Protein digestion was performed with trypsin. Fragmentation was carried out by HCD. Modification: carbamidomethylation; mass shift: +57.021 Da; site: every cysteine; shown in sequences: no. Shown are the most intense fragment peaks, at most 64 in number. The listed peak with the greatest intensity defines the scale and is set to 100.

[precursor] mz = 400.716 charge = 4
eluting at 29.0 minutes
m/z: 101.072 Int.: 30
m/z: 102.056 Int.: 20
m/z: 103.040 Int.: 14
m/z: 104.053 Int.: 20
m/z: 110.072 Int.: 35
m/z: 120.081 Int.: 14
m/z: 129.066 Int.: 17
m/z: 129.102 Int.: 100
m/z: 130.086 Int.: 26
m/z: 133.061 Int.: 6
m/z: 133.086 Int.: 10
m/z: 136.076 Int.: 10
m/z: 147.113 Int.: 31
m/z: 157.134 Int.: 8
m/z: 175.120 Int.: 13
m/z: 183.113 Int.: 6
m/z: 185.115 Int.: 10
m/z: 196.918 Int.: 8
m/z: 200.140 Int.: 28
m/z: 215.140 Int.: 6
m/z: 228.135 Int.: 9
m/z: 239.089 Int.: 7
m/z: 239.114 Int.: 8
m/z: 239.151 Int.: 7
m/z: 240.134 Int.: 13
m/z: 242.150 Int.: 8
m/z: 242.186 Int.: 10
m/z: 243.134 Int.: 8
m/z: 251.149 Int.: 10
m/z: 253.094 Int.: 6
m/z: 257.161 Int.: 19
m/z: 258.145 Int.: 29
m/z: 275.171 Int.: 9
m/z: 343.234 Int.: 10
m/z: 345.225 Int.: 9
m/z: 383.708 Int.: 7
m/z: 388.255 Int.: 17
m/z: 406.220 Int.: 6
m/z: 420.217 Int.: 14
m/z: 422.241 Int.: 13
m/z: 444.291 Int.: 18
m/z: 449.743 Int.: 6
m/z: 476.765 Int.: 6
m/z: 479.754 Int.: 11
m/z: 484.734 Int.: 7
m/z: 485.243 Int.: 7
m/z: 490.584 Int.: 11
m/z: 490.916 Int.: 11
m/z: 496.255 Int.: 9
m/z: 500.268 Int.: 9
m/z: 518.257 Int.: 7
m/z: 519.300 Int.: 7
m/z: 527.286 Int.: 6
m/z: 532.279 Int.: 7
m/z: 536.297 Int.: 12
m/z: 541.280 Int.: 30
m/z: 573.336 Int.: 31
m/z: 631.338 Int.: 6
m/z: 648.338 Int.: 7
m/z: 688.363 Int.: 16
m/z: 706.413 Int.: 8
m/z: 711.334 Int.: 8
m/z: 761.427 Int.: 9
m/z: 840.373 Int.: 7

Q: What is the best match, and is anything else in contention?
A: {"LKETETHLEMLQK": "firm"}

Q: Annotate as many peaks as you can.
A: immonium Q (101.072); immonium E (102.056); immonium M (104.053); immonium H (110.072); y1-H2O (129.102); y1-NH3 (130.086); y1 (147.113); b2 (242.186); y2-H2O (257.161); y2-NH3 (258.145); y2 (275.171); a3 (343.234); y3 (388.255); b7^2 (420.217); y7^2 (449.743); y12^3 (496.255); y8^2 (500.268); y4 (519.300); b9-H2O^2 (532.279); b9^2 (541.280); y5 (648.338); y6 (761.427)